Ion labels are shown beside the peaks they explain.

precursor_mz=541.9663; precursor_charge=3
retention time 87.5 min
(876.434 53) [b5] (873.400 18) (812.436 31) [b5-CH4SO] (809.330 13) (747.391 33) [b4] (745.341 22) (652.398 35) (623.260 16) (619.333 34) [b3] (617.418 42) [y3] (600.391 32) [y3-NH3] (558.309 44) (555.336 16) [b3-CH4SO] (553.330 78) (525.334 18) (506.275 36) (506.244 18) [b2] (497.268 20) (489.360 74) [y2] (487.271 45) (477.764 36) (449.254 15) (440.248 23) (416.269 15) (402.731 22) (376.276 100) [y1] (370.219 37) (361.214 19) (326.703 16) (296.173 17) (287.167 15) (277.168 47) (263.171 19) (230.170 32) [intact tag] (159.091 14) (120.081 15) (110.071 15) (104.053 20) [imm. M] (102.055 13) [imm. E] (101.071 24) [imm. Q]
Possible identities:
- [+229.1629]-M[+15.9949]ELQEMQLK[+229.1629], probability 0.50
- [+229.1629]-M[+15.9949]EIQEMQLK[+229.1629], probability 0.50
The sequence fits with Ile and with Leu.
Precursor neutral mass: 1622.877 Da

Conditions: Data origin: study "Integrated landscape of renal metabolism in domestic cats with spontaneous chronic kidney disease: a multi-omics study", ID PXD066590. Taxon: Felis catus. Sample details: material: kidney medulla. Protease for the digest: trypsin. MS instrument: Orbitrap Fusion Lumos.